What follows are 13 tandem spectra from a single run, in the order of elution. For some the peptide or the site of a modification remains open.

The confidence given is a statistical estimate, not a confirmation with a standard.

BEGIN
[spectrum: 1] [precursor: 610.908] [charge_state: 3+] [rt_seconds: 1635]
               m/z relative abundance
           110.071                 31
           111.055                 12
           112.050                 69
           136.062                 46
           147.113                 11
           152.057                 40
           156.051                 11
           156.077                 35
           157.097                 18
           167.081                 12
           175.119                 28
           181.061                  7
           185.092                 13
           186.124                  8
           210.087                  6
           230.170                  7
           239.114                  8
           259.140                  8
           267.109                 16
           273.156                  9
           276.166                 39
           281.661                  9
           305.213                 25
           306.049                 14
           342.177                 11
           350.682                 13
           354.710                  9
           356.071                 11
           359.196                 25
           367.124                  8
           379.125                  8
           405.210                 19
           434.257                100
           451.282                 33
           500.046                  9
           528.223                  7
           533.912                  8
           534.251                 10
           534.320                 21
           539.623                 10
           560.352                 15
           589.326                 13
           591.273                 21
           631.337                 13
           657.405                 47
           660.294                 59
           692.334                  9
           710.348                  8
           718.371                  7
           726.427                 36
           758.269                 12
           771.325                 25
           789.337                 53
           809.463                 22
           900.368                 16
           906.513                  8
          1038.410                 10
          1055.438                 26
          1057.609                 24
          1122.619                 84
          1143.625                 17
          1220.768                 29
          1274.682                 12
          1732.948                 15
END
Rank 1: [+304.2071]-EQS[+79.9663]SQES[+79.9663]GEETR (favoured); [+304.2071]-EQSS[+79.9663]QES[+79.9663]GEETR (outside chance)
Same sequence; the site is what is uncertain.
Fragment matches (best match): 175.119 = y_1; 276.166 = y_2; 405.210 = y_3; 534.251 = y_4; 591.273 = y_5; 758.269 = y_6; 434.257 = b_1; 259.140 = y_2-NH3; 660.294 = y_6-H3PO4; 789.337 = y_7-H3PO4; 631.337 = b_3-H3PO4; 718.371 = b_4-H3PO4; 1055.438 = b_6-H2O; 534.320 = a_2; 305.213 = intact tag

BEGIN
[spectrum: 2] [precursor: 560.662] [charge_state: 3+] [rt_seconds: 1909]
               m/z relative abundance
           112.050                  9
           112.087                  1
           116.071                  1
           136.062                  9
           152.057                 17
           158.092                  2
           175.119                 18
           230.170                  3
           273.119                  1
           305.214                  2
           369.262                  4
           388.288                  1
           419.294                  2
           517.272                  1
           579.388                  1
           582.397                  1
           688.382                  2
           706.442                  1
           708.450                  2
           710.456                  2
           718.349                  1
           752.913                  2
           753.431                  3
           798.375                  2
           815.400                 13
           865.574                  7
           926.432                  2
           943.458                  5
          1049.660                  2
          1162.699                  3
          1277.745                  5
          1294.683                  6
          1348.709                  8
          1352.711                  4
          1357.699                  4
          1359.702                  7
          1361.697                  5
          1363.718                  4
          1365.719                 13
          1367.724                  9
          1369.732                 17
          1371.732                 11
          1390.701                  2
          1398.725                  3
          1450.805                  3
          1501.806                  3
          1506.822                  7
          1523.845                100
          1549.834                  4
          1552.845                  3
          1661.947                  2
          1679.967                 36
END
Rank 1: [+304.2071]-K[+304.2071]QPSNNLDR (secure)
Monoisotopic mass: 1678.9612 Da
Cleavages seen: 7 of 8
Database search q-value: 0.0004
Order not shown by the fragments: L7-D8
Fragment matches: 175.119 = y_1; 517.272 = y_4; 718.349 = y_6; 815.400 = y_7; 943.458 = y_8; 369.262 = b_1²⁺; 865.574 = b_2; 1049.660 = b_4; 1277.745 = b_6; 753.431 = b_8²⁺; 158.092 = y_1-NH3; 273.119 = y_2-NH3; 798.375 = y_7-NH3; 926.432 = y_8-NH3; 1679.967 = prec; 112.087 = imm. R-NH3; 305.214 = intact tag

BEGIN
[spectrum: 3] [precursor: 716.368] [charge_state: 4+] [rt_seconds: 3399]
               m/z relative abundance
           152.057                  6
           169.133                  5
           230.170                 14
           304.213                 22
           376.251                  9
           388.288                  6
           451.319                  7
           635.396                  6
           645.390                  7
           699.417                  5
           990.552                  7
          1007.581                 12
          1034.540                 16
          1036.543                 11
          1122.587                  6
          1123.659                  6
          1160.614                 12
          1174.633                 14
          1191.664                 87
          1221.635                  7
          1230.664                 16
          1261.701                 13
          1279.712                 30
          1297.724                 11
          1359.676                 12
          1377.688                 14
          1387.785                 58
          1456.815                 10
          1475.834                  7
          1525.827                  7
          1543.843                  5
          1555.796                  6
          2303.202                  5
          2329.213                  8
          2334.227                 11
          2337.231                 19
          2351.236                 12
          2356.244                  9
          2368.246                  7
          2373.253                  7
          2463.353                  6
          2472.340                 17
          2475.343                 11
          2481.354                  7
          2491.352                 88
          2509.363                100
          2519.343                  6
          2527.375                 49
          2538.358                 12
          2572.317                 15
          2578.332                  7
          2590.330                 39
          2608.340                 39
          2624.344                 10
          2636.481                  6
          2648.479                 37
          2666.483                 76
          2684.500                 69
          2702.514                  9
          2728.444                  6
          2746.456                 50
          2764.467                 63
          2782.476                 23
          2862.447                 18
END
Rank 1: [+304.2071]-TS[+79.9663]SK[+304.2071]ESS[+79.9663]PVPSPTSDRK[+304.2071] (outside chance); [+304.2071]-TSS[+79.9663]K[+304.2071]ESS[+79.9663]PVPSPTSDRK[+304.2071] (outside chance); [+304.2071]-T[+79.9663]SSK[+304.2071]ESS[+79.9663]PVPSPTSDRK[+304.2071] (outside chance)
Same sequence; the site is what is uncertain.
Fragment matches (best match): 451.319 = y_1; 304.213 = y_2²⁺; 1007.581 = y_6; 1191.664 = y_8; 1387.785 = y_10; 1221.635 = b_5; 990.552 = y_6-NH3; 1174.633 = y_8-NH3; 1456.815 = y_11-H3PO4; 1543.843 = y_12-H3PO4; 1123.659 = b_5-H3PO4; 1377.688 = b_7-H3PO4; 2862.447 = prec

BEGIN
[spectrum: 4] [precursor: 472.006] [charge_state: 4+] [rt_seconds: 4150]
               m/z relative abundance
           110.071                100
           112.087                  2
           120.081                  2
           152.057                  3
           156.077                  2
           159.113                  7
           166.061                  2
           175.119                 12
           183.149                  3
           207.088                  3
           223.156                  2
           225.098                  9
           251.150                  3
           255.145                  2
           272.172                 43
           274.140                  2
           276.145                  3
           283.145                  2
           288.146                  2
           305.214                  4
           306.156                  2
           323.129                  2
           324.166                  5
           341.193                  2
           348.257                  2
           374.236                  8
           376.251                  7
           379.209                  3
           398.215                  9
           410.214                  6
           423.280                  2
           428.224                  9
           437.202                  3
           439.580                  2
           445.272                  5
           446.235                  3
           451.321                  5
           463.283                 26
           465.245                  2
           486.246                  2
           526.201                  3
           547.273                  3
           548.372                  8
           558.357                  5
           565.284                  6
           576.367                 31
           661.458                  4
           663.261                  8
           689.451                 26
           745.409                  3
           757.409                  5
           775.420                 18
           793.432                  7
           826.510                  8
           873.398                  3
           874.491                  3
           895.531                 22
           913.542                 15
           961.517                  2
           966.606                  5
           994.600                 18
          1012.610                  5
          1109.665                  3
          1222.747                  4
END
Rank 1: [+304.2071]-ASLLHSVPLHSS[+79.9663]PR (probable)
Monoisotopic mass: 1883.9943 Da
Cleavages seen: 12 of 13
Order not shown by the fragments: S11-S12
Fragment matches: 175.119 = y_1; 272.172 = y_2; 526.201 = y_4; 663.261 = y_5; 873.398 = y_7; 437.202 = y_7²⁺; 376.251 = b_1; 463.283 = b_2; 576.367 = b_3; 689.451 = b_4; 826.510 = b_5; 913.542 = b_6; 1012.610 = b_7; 1109.665 = b_8; 1222.747 = b_9; 255.145 = y_2-NH3; 341.193 = y_3-H3PO4; 428.224 = y_4-H3PO4; 565.284 = y_5-H3PO4; 283.145 = y_5-H3PO4²⁺; 323.129 = y_5-H2O²⁺; 775.420 = y_7-H3PO4; 874.491 = y_8-H3PO4; 961.517 = y_9-H3PO4; 445.272 = b_2-H2O; 558.357 = b_3-H2O; 895.531 = b_6-H2O; 994.600 = b_7-H2O; 348.257 = a_1; 548.372 = a_3; 661.458 = a_4; 207.088 = internal HS-H2O; 223.156 = internal LH-CO; 225.098 = internal HS; 251.150 = internal LH; 306.156 = internal HSV-H2O; 324.166 = internal HSV; 110.071 = imm. H; 112.087 = imm. R-NH3; 305.214 = intact tag

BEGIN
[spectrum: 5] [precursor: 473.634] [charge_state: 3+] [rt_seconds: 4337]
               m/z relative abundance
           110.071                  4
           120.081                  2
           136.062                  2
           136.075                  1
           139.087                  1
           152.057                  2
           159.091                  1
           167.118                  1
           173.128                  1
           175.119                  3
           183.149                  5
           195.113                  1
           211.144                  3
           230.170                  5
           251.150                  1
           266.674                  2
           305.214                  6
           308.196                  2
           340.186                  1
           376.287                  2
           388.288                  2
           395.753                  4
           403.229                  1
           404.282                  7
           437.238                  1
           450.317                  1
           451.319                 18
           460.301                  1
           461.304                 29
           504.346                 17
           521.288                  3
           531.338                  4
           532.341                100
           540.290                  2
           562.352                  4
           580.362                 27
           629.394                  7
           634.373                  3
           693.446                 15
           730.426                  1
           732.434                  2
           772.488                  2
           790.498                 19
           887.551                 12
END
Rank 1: [+304.2071]-VGAPPLEK[+304.2071] (secure)
Monoisotopic mass: 1417.8790 Da
Cleavages seen: 7 of 7
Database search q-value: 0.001
Order not shown by the fragments: none
Fragment matches: 451.319 = y_1; 580.362 = y_2; 693.446 = y_3; 790.498 = y_4; 395.753 = y_4²⁺; 887.551 = y_5; 404.282 = b_1; 461.304 = b_2; 532.341 = b_3; 629.394 = b_4; 562.352 = y_2-H2O; 772.488 = y_4-H2O; 376.287 = a_1; 504.346 = a_3; 167.118 = internal PP-CO; 183.149 = internal PL-CO; 195.113 = internal PP; 211.144 = internal PL; 308.196 = internal PPL; 340.186 = internal PLE; 437.238 = internal PPLE; 305.214 = intact tag

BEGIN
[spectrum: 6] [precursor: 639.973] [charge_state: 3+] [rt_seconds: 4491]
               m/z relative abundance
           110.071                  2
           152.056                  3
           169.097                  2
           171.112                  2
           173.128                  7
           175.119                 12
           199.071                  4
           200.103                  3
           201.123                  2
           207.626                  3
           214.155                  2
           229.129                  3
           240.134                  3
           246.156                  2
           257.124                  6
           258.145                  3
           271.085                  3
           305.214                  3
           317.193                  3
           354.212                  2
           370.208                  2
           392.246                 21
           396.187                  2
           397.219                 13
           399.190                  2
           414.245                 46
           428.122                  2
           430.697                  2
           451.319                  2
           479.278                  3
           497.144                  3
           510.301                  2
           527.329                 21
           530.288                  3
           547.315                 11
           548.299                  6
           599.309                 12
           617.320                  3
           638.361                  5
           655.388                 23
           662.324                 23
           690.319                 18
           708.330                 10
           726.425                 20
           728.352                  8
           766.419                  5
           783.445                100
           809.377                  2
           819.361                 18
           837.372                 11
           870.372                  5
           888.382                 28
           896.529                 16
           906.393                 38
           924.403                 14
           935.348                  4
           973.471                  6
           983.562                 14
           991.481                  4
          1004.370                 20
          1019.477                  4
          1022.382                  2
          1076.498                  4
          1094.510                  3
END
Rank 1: [+304.2071]-SSS[+79.9663]C[+57.0215]ESLGAQLPAAR (probable)
Monoisotopic mass: 1916.8988 Da
Cleavages seen: 12 of 14
Order not shown by the fragments: S3-E5
Fragment matches: 175.119 = y_1; 246.156 = y_2; 317.193 = y_3; 414.245 = y_4; 207.626 = y_4²⁺; 527.329 = y_5; 655.388 = y_6; 726.425 = y_7; 783.445 = y_8; 896.529 = y_9; 983.562 = y_10; 392.246 = b_1; 479.278 = b_2; 935.348 = b_5; 1022.382 = b_6; 229.129 = y_2-NH3; 397.219 = y_4-NH3; 510.301 = y_5-NH3; 638.361 = y_6-NH3; 766.419 = y_8-NH3; 548.299 = b_3-H3PO4; 708.330 = b_4-H3PO4; 837.372 = b_5-H3PO4; 924.403 = b_6-H3PO4; 1004.370 = b_6-H2O; 1094.510 = b_8-H3PO4; 169.097 = internal PA; 171.112 = internal LG; 173.128 = internal SL-CO; 200.103 = internal AQ; 201.123 = internal SL; 240.134 = internal PAA; 257.124 = internal GAQ; 258.145 = internal SLG; 370.208 = internal LGAQ; 305.214 = intact tag

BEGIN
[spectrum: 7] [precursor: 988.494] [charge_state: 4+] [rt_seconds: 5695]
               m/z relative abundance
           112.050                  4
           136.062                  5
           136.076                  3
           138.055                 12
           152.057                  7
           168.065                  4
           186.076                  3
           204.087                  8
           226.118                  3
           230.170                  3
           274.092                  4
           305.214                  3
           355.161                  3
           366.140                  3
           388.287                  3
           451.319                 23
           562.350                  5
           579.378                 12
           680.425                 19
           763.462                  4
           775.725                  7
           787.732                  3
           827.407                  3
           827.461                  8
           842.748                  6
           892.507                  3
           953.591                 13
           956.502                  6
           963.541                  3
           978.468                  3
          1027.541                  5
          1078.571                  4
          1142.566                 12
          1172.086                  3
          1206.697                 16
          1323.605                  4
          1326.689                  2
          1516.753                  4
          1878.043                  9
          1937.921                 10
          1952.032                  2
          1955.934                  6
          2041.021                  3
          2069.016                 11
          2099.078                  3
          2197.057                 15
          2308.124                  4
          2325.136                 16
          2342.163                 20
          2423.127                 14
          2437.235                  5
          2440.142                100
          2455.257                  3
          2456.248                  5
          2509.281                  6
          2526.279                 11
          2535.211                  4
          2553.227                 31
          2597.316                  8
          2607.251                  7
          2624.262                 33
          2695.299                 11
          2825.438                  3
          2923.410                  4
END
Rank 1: [+304.2071]-K[+304.2071]SEPSS[+79.9663]PDHGSSAIEQDLAALDAEM[+15.9949]TQK[+304.2071] (favoured); [+304.2071]-K[+304.2071]SEPS[+79.9663]SPDHGSSAIEQDLAALDAEM[+15.9949]TQK[+304.2071] (outside chance)
Same sequence; the site is what is uncertain.
Fragment matches (best match): 451.319 = y_1; 579.378 = y_2; 680.425 = y_3; 827.461 = y_4; 956.502 = y_5; 1027.541 = y_6; 1142.566 = y_7; 1326.689 = y_9; 953.591 = b_3; 1516.753 = b_8; 827.407 = b_9²⁺; 1955.934 = b_13; 978.468 = b_13²⁺; 2069.016 = b_14; 562.350 = y_2-NH3; 763.462 = y_4-CH4SO; 892.507 = y_5-CH4SO; 963.541 = y_6-CH4SO; 1078.571 = y_7-CH4SO; 1206.697 = b_6-H3PO4; 1937.921 = b_13-H2O; 2308.124 = b_16-H2O; 2423.127 = b_17-H2O; 1172.086 = b_17-H3PO4²⁺; 2456.248 = b_18-H3PO4; 2607.251 = b_19-H2O; 2041.021 = a_14; 305.214 = intact tag

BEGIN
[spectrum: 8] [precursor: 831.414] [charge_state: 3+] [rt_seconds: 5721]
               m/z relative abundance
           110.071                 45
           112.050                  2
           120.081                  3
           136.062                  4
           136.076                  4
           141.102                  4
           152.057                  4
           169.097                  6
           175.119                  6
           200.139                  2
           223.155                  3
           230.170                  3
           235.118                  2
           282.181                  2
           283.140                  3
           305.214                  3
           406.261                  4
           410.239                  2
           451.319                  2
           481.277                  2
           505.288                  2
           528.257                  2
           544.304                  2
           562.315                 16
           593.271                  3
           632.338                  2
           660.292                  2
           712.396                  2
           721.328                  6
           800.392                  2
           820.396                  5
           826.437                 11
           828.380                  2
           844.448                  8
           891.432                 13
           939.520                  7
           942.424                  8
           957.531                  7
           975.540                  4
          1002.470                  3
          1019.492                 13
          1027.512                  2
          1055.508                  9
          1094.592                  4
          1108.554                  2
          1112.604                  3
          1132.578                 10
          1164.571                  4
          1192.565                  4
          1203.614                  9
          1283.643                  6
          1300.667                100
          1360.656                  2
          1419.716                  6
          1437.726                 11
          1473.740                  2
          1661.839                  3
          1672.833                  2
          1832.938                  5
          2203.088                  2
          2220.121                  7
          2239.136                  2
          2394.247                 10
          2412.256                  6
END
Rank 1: [+304.2071]-TSS[+79.9663]PANLHPALQAVQSAMER (favoured); [+304.2071]-TS[+79.9663]SPANLHPALQAVQSAMER (outside chance)
Same sequence; the site is what is uncertain.
Fragment matches (best match): 175.119 = y_1; 593.271 = y_5; 721.328 = y_6; 820.396 = y_7; 891.432 = y_8; 1019.492 = y_9; 1132.578 = y_10; 1203.614 = y_11; 1300.667 = y_12; 1437.726 = y_13; 1832.938 = y_17; 406.261 = b_1; 660.292 = b_3; 828.380 = b_5; 942.424 = b_6; 1055.508 = b_7; 1192.565 = b_8; 1360.656 = b_10; 1473.740 = b_11; 1672.833 = b_13; 1002.470 = y_9-NH3; 1283.643 = y_12-NH3; 1419.716 = y_13-H2O; 562.315 = b_3-H3PO4; 844.448 = b_6-H3PO4; 957.531 = b_7-H3PO4; 1094.592 = b_8-H3PO4; 2220.121 = b_19-H3PO4; 1027.512 = a_7; 1164.571 = a_8; 141.102 = internal PA-CO; 169.097 = internal PA; 235.118 = internal HP; 282.181 = internal PAL; 283.140 = internal PAN; 410.239 = internal PALQ; 481.277 = internal PALQA; 110.071 = imm. H; 305.214 = intact tag

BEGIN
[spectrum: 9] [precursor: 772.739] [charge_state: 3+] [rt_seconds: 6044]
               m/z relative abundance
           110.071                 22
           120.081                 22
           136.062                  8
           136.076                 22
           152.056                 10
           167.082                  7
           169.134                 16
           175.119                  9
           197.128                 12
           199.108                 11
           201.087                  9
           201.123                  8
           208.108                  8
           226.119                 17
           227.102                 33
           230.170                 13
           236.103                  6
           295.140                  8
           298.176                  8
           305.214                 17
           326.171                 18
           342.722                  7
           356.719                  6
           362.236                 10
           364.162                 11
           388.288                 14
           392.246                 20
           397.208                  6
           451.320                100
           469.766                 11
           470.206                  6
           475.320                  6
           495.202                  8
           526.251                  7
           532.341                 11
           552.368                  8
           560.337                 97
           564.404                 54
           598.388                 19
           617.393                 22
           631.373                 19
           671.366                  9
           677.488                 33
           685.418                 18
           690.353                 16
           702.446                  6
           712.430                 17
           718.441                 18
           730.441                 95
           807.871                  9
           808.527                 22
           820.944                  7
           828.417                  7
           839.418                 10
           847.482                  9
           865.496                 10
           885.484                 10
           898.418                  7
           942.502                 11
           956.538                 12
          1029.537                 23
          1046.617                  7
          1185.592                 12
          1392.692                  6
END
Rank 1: [+304.2071]-SPAPPMGSSS[+79.9663]PQMLIK[+304.2071] (favoured); [+304.2071]-SPAPPMGSS[+79.9663]SPQMLIK[+304.2071] (outside chance)
Same sequence; the site is what is uncertain.
Fragment matches (best match): 451.320 = y_1; 564.404 = y_2; 677.488 = y_3; 808.527 = y_4; 392.246 = b_1; 560.337 = b_3; 885.484 = b_6; 942.502 = b_7; 1029.537 = b_8; 1185.592 = b_10-H3PO4; 532.341 = a_3; 470.206 = internal PPMGS; 305.214 = intact tag

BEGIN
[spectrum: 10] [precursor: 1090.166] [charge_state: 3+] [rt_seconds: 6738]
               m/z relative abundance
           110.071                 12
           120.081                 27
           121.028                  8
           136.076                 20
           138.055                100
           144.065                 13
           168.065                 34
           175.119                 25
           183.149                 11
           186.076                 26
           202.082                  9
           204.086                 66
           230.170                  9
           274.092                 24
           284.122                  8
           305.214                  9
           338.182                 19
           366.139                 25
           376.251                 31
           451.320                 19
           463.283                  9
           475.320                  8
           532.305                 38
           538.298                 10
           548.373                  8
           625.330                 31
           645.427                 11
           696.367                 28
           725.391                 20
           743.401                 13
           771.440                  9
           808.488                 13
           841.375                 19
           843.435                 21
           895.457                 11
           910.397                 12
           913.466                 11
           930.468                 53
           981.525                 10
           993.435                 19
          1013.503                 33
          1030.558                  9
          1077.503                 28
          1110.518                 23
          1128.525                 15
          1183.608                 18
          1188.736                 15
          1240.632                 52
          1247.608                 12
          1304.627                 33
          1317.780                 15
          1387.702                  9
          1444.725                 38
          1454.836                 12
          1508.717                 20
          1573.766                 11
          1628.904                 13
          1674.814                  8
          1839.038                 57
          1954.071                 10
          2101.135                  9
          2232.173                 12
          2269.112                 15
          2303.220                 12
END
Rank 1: [+304.2071]-ASS[+79.9663]PNSTVSNNSTEGFGGIM[+15.9949]SFASSLYR (secure)
Monoisotopic mass: 3267.4716 Da
Cleavages seen: 15 of 27
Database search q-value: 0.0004
Order not shown by the fragments: S3-N5, S6-V8, S9-E14, G15-F16, G18-I19, S25-L26
Fragment matches: 175.119 = y_1; 338.182 = y_2; 538.298 = y_4; 625.330 = y_5; 696.367 = y_6; 843.435 = y_7; 930.468 = y_8; 1077.503 = y_9; 1247.608 = y_11; 1304.627 = y_12; 1508.717 = y_14; 376.251 = b_1; 463.283 = b_2; 841.375 = b_5; 1128.525 = b_8; 1013.503 = y_9-CH4SO; 1183.608 = y_11-CH4SO; 1240.632 = y_12-CH4SO; 1387.702 = y_13-CH4SO; 1444.725 = y_14-CH4SO; 1573.766 = y_15-CH4SO; 1674.814 = y_16-CH4SO; 532.305 = b_3-H3PO4; 743.401 = b_5-H3PO4; 910.397 = b_6-H2O; 1030.558 = b_8-H3PO4; 1110.518 = b_8-H2O; 120.081 = imm. F; 136.076 = imm. Y; 305.214 = intact tag

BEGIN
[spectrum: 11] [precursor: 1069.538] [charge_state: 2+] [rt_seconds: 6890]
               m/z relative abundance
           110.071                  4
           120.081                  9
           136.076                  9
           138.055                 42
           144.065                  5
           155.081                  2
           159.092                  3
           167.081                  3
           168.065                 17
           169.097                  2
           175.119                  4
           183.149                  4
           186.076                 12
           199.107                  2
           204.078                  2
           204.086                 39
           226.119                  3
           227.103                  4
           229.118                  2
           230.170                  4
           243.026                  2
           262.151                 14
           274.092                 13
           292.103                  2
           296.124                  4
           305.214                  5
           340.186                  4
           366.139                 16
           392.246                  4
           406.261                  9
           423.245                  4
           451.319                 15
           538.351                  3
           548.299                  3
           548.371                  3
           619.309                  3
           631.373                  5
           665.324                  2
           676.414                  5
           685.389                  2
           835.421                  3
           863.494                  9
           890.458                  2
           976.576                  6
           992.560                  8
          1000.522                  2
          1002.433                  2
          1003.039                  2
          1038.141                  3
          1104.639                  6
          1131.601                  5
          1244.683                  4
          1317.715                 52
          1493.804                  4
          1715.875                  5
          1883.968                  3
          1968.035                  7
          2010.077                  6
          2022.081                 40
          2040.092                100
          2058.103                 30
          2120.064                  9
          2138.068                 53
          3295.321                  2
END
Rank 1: [+304.2071]-SSSFT[+79.9663]LLQSLAIEDSR (outside chance); [+304.2071]-SSS[+79.9663]FTLLQSLAIEDSR (outside chance); [+304.2071]-SS[+79.9663]SFTLLQSLAIEDSR (outside chance)
Same sequence; the site is what is uncertain.
Fragment matches (best match): 175.119 = y_1; 262.151 = y_2; 619.309 = y_5; 890.458 = y_8; 1131.601 = y_10; 1244.683 = y_11; 392.246 = b_1; 548.299 = b_3-H2O; 2138.068 = prec; 120.081 = imm. F; 305.214 = intact tag

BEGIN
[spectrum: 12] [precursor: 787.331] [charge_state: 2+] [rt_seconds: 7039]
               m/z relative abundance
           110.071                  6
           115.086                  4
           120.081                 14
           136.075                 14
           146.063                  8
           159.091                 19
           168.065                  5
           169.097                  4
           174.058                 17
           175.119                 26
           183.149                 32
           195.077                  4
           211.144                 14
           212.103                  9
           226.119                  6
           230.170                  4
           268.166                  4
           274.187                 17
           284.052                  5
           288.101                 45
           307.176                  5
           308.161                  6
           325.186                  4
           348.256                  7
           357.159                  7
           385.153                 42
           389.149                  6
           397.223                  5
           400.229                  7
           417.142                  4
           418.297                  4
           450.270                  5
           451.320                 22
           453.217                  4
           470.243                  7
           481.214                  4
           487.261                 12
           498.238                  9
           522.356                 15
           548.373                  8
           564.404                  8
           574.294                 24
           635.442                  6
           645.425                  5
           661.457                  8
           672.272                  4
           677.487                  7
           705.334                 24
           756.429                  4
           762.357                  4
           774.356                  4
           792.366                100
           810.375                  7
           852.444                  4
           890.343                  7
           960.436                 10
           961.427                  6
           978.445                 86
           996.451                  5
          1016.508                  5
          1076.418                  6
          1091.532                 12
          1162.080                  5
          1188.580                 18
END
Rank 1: [+42.0106]-MNPLWSMSSGS[+79.9663]VR (probable); [+42.0106]-MNPLWSMSS[+79.9663]GSVR (outside chance)
Same sequence; the site is what is uncertain.
Monoisotopic mass: 1572.6466 Da
Cleavages seen: 8 of 12
Order not shown by the fragments: S6-M7, S8-S11
Fragment matches (best match): 175.119 = y_1; 274.187 = y_2; 672.272 = y_6; 890.343 = y_8; 1076.418 = y_9; 174.058 = b_1; 288.101 = b_2; 385.153 = b_3; 498.238 = b_4; 400.229 = y_4-H3PO4; 487.261 = y_5-H3PO4; 574.294 = y_6-H3PO4; 705.334 = y_7-H3PO4; 792.366 = y_8-H3PO4; 978.445 = y_9-H3PO4; 1091.532 = y_10-H3PO4; 1188.580 = y_11-H3PO4; 481.214 = b_4-NH3; 146.063 = a_1; 357.159 = a_3; 470.243 = a_4; 183.149 = internal PL-CO; 211.144 = internal PL; 212.103 = internal NP; 325.186 = internal NPL; 397.223 = internal PLW; 159.091 = imm. W

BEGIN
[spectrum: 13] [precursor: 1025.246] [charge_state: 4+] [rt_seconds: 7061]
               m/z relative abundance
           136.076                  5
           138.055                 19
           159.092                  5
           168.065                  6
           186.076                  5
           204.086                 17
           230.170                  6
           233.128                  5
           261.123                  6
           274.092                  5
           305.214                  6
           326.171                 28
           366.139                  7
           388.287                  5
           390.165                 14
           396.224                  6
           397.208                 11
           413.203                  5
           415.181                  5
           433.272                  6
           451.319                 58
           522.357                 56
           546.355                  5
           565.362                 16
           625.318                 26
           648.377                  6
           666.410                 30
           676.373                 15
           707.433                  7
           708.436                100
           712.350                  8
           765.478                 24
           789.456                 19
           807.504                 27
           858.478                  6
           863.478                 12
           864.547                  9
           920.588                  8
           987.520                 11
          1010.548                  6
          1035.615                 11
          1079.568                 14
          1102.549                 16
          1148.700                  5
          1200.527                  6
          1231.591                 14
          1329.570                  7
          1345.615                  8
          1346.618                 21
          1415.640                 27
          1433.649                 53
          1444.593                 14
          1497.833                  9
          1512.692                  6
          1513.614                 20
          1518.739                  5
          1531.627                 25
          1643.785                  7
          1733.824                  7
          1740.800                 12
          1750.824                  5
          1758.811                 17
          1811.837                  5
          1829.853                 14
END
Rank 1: [+304.2071]-LQSTEFS[+79.9663]PSGSEAGS[+79.9663]PGLQIYPYEMLVVTNK[+304.2071] (uncertain); [+304.2071]-LQSTEFS[+79.9663]PSGS[+79.9663]EAGSPGLQIYPYEMLVVTNK[+304.2071] (outside chance); [+304.2071]-LQSTEFS[+79.9663]PS[+79.9663]GSEAGSPGLQIYPYEMLVVTNK[+304.2071] (outside chance)
Same sequence; the site is what is uncertain.
Fragment matches (best match): 451.319 = y_1; 565.362 = y_2; 666.410 = y_3; 765.478 = y_4; 864.547 = y_5; 1497.833 = y_10; 546.355 = b_2; 863.478 = b_5; 1010.548 = b_6; 1079.568 = b_7-H3PO4; 136.076 = imm. Y; 305.214 = intact tag

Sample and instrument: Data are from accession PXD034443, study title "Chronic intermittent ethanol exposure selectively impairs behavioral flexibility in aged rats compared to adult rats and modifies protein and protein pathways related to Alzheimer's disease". The sample was taken from Rattus norvegicus. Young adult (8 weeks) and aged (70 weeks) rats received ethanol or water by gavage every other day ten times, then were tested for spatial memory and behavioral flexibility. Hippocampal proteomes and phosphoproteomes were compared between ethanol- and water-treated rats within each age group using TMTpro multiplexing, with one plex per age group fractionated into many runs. Sample details: material: hippocampus; time: young adult (8 weeks old at start); extract: phosphopeptide enrichment; tmt mix: ethanol gavage and water gavage rats; fraction: 10. Proteolysis: trypsin. Acquisition instrument: Q Exactive HF.